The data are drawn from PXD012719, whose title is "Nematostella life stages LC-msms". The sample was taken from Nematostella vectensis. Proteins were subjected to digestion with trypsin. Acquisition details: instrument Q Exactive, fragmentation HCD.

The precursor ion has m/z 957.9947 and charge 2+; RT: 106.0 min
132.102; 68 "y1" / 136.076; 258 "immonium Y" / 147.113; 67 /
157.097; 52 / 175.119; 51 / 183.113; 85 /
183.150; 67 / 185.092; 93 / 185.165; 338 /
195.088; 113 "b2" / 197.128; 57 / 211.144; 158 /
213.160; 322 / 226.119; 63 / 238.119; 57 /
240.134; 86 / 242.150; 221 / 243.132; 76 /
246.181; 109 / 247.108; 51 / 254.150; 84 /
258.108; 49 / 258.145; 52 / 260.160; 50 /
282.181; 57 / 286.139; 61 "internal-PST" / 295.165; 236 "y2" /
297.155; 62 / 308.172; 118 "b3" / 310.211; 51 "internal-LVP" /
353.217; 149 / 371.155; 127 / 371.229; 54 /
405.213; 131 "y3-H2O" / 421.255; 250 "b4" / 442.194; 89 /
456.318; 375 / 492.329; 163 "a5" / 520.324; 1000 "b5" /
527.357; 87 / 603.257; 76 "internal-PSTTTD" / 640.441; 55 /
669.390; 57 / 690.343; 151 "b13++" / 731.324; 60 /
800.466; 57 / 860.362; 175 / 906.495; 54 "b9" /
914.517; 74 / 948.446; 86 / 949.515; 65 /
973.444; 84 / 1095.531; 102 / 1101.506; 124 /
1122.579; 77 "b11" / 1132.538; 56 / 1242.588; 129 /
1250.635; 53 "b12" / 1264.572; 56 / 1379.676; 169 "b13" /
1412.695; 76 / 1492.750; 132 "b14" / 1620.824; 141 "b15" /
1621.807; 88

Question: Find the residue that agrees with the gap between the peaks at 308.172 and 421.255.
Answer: The gap amounts to 113.083; the matching residue is leucine or isoleucine (L/I) at residue mass 113.084.

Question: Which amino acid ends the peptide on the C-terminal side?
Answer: L/I (leucine or isoleucine).

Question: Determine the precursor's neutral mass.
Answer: First m/z − 1.00728, then × 2: 1913.975 Da.

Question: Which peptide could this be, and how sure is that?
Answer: {"HGLLVPSTTTDQELQYI": "near certain"}

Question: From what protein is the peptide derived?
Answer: Eukaryotic translation initiation factor 6 (EIF6, A7RHF7), residues 68 to 84.

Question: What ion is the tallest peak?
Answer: m/z 520.324 is assigned as b5, that is, the first 5 residues (HGLLV), charge 1+.

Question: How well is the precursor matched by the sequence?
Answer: Compared with the calculated m/z (957.9940), the error amounts to +0.7 ppm.